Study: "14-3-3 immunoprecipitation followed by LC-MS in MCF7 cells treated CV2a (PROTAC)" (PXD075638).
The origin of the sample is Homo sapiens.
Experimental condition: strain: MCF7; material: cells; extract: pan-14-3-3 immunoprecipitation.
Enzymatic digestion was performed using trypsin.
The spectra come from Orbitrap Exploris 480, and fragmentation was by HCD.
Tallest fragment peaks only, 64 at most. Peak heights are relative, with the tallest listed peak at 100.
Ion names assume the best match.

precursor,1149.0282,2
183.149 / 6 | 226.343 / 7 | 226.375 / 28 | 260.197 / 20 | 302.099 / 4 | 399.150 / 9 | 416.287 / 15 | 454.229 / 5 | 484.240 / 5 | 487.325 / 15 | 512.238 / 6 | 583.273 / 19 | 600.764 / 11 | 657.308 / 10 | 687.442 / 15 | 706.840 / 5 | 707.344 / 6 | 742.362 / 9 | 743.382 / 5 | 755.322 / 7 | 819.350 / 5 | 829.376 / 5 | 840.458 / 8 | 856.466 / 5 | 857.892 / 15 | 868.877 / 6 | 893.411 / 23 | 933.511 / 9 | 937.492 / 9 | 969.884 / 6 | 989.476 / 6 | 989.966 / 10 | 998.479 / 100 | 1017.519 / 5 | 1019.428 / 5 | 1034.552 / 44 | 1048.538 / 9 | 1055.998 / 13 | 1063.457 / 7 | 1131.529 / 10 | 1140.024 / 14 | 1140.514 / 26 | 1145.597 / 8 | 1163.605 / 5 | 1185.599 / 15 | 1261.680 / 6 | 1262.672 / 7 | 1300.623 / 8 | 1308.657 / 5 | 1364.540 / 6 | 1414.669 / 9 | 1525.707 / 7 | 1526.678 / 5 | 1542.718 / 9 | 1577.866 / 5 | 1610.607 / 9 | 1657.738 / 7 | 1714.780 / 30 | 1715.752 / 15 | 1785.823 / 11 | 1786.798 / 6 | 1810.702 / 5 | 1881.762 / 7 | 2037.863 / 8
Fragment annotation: y2 +LK 260.20 | y4 +GV 416.29 | y5 +A 487.33 | y7 +SI 687.44 | y9 +MD 933.51 | y10 +D 1048.54 | y11 +H 1185.60 | y12 +D 1300.62 | y13 +N 1414.67 | y14 +Q 1542.72 | y15++ +D 829.38 | y16 +G 1714.78 | y16++ 857.89 | y17 +A 1785.82 | y17++ 893.41 | y19++ +PL 998.48 | y20++ +D 1056.00 | b3 +GED 302.10 | b4 +P 399.15 | b5 +L 512.24 | b6 +A 583.27 | b8 +GD 755.32 | b13 1364.54 | b15 +MD 1610.61 | b18 +SIA 1881.76 | b20 +GV 2037.86 | b20++ 1019.43 | y14-NH3 1525.71 | y19-H2O++ 989.48 | y19-NH3++ 989.97 | a5 484.24 | precursor-H2O++ 1140.02 | precursor-NH3++ 1140.51 | PLAGD internal 454.23
Interpretation: GEDPLAGDQNDHDMDSIAGVLK 99%
Modified residues: none; Elemental formula: C94H149N27O38S; Error: +6.1 ppm; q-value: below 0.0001; Protein: SLIT-ROBO Rho GTPase-activating protein 2 (SRGAP2, O75044); Protein positions: 545-566; Organism: Homo sapiens; Measured neutral mass: 2296.042 Da; Stretches of unproven order: G1-E2, M14-D15, S16-I17, G19-V20, L21-K22